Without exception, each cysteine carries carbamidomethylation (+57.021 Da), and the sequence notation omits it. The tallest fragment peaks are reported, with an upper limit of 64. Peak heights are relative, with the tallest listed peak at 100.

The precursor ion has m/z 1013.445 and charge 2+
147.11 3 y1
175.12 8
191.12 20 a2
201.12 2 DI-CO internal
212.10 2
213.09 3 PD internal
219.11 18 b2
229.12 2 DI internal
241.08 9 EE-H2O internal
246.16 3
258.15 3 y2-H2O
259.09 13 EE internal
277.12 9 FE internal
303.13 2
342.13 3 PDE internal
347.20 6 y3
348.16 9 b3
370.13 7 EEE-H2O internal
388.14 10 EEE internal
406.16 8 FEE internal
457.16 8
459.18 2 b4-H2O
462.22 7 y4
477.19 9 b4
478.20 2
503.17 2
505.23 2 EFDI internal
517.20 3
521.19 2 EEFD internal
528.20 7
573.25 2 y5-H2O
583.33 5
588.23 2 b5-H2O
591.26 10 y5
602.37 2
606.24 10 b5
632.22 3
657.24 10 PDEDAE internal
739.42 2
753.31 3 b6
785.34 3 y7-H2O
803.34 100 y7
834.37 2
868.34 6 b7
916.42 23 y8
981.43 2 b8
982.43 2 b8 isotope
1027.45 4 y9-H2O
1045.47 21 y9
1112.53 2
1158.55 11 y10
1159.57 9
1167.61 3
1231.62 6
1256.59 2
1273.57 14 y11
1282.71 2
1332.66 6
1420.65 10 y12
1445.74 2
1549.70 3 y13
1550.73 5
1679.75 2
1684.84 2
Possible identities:
- AFEEEFDIEIPDEDAEK - near certain
Molecular formula: C89H128N18O36
Matched intensity: 80%
Bonds covered: 13 of 16
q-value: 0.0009
Measured neutral mass: 2024.875 Da
Specificity: one end was not made by the enzyme
Residues whose order the peaks leave open: A1-F2, P11-D12, A15-E16

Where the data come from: Sample conditions: organism: cyanobacterial consortium (Candidatus Phormidium alkaliphilum with heterotrophic bacteria); material: cell pellet; treatment: 13C-bicarbonate (2% 13C); setting: stirred photobioreactor, 16:8 h light:dark. Proteolysis was carried out with trypsin. These are HCD spectra acquired on Q Exactive.